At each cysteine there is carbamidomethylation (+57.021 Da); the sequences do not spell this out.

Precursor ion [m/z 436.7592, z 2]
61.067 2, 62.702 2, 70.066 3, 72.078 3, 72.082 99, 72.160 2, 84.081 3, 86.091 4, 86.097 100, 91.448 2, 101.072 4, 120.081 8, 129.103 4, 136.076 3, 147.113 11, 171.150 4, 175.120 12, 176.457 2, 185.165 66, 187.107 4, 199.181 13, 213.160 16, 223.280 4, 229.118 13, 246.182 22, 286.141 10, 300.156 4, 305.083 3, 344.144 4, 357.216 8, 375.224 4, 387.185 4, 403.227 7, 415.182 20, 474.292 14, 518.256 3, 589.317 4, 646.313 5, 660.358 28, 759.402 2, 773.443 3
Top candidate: VLADVEVK (99%)
Formula: C39H69N9O13 | Matched intensity: 82% | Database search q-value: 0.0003 | From protein: Amidohydrolase-related domain-containing protein (SMACR_09539, A0A8S9A0V4) | Protein positions: 570-577 | Residues whose order the peaks leave open: none
Fragment assignments:
61.067 2 n/a, 62.702 2 n/a, 70.066 3 n/a, 72.078 3 n/a, 72.082 99 immonium V, 72.160 2 n/a, 84.081 3 immonium K-NH3, 86.091 4 n/a, 86.097 100 immonium L/I, 91.448 2 n/a, 101.072 4 n/a, 120.081 8 n/a, 129.103 4 y1-H2O, 136.076 3 n/a, 147.113 11 y1, 171.150 4 n/a, 175.120 12 n/a, 176.457 2 n/a, 185.165 66 a2, 187.107 4 n/a, 199.181 13 n/a, 213.160 16 b2, 223.280 4 n/a, 229.118 13 VE internal, 246.182 22 y2, 286.141 10 ADV internal, 300.156 4 LAD internal, 305.083 3 n/a, 344.144 4 DVE internal, 357.216 8 y3-H2O, 375.224 4 y3, 387.185 4 n/a, 403.227 7 n/a, 415.182 20 ADVE internal, 474.292 14 y4, 518.256 3 n/a, 589.317 4 y5, 646.313 5 n/a, 660.358 28 y6, 759.402 2 n/a, 773.443 3 y7

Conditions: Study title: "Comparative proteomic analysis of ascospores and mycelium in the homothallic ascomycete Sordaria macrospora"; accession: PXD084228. Biological source: Sordaria macrospora. Sample conditions: genotype: wild type; medium: SWG medium. Proteolysis: trypsin. MS instrument: Q Exactive HF | fragmentation: HCD.